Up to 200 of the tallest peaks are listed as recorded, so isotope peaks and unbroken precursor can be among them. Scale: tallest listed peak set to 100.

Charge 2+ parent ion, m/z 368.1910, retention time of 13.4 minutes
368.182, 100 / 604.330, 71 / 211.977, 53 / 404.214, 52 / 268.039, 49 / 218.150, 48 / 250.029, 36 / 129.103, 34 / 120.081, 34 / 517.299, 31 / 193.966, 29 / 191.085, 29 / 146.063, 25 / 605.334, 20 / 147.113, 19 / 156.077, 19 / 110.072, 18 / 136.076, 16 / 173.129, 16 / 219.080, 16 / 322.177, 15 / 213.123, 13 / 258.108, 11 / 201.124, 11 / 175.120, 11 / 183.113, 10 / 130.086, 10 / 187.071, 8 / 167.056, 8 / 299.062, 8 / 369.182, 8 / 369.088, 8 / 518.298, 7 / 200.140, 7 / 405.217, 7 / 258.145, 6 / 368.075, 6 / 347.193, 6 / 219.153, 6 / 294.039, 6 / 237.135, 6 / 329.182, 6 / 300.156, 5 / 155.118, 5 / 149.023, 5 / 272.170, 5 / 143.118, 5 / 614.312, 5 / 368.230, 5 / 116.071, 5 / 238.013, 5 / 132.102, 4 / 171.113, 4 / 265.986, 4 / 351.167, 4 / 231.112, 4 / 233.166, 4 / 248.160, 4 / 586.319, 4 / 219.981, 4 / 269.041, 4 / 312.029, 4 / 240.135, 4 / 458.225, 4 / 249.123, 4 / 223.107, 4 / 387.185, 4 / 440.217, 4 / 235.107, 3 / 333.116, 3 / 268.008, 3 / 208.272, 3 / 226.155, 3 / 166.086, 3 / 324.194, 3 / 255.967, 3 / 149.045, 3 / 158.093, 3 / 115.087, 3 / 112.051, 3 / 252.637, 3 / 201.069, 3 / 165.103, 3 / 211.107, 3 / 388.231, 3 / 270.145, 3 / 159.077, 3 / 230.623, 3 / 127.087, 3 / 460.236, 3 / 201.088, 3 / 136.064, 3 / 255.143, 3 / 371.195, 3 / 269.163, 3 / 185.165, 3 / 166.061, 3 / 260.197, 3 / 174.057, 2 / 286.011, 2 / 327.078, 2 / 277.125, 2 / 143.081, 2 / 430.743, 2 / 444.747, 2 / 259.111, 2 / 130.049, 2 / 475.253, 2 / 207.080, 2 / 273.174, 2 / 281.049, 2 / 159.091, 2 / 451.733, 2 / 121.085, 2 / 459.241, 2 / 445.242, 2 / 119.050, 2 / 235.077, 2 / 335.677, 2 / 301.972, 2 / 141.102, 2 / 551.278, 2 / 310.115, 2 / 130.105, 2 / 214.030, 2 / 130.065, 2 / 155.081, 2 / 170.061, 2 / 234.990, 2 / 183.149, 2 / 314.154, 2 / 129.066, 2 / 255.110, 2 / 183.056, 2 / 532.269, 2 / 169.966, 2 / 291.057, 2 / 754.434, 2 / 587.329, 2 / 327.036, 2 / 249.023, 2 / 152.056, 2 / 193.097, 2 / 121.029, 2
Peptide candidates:
1. MSIGEAK	0.99
Modifications: none
Monoisotopic mass: 734.3633 Da
Precursor error: +5.7 ppm
Intensity explained: 36%
Order not fixed by the main ion series: none
Fragment ions: 129.103 y1-H2O | 130.086 y1-NH3 | 147.113 y1 | 191.085 a2 | 200.140 y2-H2O | 201.069 b2-H2O | 201.124 y2-NH3 | 218.150 y2 | 219.080 b2 | 219.153 y2 isotope | 240.135 internal-SIG-H2O | 258.108 internal-GEA | 258.145 internal-SIG | 259.111 internal-GEA isotope | 300.156 internal-IGE | 314.154 b3-H2O | 329.182 y3-H2O | 347.193 y3 | 371.195 internal-IGEA | 387.185 y4-NH3 | 404.214 y4 | 405.217 y4 isotope | 517.299 y5 | 518.298 y5 isotope | 586.319 y6-H2O | 604.330 y6 | 605.334 y6 isotope

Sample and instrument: Digest: trypsin. Peptides were fragmented with HCD and the spectra were recorded on Q Exactive.